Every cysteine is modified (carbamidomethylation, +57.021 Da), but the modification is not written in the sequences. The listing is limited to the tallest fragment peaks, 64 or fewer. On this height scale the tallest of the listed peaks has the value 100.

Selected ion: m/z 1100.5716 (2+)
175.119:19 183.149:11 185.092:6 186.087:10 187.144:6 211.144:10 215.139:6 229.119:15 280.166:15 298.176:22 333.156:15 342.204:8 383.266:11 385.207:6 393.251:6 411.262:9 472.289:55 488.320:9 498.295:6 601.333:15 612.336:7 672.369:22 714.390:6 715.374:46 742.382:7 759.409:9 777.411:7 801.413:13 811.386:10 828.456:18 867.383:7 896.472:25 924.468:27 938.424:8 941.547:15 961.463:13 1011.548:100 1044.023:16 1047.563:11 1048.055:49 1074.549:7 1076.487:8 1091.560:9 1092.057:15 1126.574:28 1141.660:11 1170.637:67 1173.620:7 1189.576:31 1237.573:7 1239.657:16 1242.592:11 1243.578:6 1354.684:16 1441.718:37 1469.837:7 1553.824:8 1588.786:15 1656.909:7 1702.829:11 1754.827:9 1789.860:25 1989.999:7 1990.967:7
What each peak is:
* 175.119 = y1 +R
* 472.289 = y4 +PSL
* 601.333 = y5 +E
* 672.369 = y6 +A
* 801.413 = y7 +E
* 1011.548 = y9 +PL
* 1126.574 = y10 +D
* 1239.657 = y11 +L
* 1354.684 = y12 +D
* 1441.718 = y13 +S
* 1588.786 = y14 +F
* 1702.829 = y15 +N
* 1789.860 = y16 +S
* 1044.023 = y19²⁺ +PSI
* 211.144 = b2 +LP
* 298.176 = b3 +S
* 411.262 = b4 +I
* 498.295 = b5 +S
* 612.336 = b6 +N
* 759.409 = b7 +F
* 961.463 = b9 +SD
* 1074.549 = b10 +L
* 1189.576 = b11 +D
* 280.166 = b3-H2O
* 393.251 = b4-H2O
* 742.382 = b7-NH3
* 183.149 = a2
* 383.266 = a4
* 1091.560 = precursor-H2O²⁺
* 1092.057 = precursor-NH3²⁺
* 185.092 = int PS
* 229.119 = int DL
* 385.207 = int PSIS
Interpretation: LPSISNFSDLDPLEAEPSLR
Certainty: probable
Modifications: none
Mass error: +10.3 ppm
Share of listed intensity explained: 58%
Backbone bonds with an ion: 16 of 19
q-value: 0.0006
Order not fixed by the main ion series: P12-L13, P17-L19

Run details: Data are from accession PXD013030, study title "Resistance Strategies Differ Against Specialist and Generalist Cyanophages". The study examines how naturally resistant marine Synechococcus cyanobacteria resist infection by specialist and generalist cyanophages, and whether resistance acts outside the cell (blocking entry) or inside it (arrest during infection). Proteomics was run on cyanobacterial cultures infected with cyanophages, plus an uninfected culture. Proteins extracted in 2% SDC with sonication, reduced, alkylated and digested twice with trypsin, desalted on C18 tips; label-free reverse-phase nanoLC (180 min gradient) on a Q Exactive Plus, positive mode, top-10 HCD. Sample conditions: organism: Synechococcus; treatment: cyanophage infection. The enzyme used for digestion was trypsin. The method of fragmentation was HCD.